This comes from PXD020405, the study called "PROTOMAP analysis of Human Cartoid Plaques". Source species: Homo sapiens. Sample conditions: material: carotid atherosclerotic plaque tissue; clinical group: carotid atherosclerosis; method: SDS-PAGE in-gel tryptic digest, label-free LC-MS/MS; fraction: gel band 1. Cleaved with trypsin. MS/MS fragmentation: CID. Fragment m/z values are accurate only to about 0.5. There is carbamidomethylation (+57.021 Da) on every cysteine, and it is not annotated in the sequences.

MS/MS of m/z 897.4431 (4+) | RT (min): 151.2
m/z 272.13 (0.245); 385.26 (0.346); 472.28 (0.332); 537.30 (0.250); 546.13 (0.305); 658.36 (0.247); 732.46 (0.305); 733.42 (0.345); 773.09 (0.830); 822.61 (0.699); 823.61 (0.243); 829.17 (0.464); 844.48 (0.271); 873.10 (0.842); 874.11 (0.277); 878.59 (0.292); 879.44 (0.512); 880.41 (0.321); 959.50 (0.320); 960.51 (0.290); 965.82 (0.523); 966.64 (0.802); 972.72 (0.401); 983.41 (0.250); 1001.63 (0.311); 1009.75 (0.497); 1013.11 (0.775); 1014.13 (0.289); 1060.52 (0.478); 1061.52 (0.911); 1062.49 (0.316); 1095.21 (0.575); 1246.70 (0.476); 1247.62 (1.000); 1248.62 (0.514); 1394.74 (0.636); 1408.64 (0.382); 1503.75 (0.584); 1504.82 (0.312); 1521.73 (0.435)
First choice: LGELTVTDATPDSVGLSWTVPEGEFDSFVVQYK
Certainty: 90%
Runners-up: none close
Calculated mass: 3585.7403 Da | Precursor mass error: +0.8 ppm | Explained intensity: 38% | Bonds covered: 7 of 32 | Observed mass: 3585.743 Da
Assigned peaks: y4 = 537.30, y13++ = 773.09, y14++ = 822.61, y15++ = 873.10, y16++ = 965.82, y17++ = 1009.75, b10 = 1001.63, b17++ = 829.17, b19++ = 972.72, b10-H2O = 983.41, b20-H2O++ = 1013.11, b21-H2O++ = 1061.52, a3 = 272.13